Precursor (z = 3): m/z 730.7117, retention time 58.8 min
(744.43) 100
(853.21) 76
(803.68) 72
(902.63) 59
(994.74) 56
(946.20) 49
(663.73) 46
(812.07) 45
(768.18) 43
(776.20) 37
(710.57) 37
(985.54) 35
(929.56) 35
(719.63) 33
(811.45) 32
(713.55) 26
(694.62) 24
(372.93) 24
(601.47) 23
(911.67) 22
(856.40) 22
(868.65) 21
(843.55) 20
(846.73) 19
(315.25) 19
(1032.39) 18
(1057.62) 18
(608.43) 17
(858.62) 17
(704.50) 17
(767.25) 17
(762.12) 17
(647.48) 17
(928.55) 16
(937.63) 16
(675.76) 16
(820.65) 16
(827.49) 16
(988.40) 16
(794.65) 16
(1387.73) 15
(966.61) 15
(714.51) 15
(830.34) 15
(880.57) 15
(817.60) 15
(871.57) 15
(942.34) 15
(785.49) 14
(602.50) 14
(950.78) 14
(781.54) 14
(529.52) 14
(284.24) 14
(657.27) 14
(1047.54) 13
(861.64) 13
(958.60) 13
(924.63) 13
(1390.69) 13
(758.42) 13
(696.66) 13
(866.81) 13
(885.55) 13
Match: TTPSVVAFTNDGERLVGMPAK [99%]
Modifications: none
Chemical formula: C95H156N26O31S
Theoretical neutral mass: 2189.1151 Da
Intensity explained: 36%
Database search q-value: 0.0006
From protein: Stress-70 protein, mitochondrial (HSPA9, A0A6J0TP95)
Position in protein: 80-100
Residues whose order the peaks leave open: T9-D11, G12-E13, R14-M18, P19-K21
Ions assigned:
ion	m/z
y3+	315.25
y8+	871.57
y10+	1057.62
y10++	529.52
y13+	1387.73
y13++	694.62
y14++	768.18
y15++	803.68
y16++	853.21
y17++	902.63
y18++	946.20
y19++	994.74
y19+++	663.73
b8-H2O+	785.49
b18-H2O++	929.56

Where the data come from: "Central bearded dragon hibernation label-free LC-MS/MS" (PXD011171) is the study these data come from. The sample analysed here came from Pogona vitticeps. Digest: trypsin. Acquisition was done on Orbitrap Fusion Lumos. Low-resolution MS/MS; allow 0.5 m/z on fragment masses.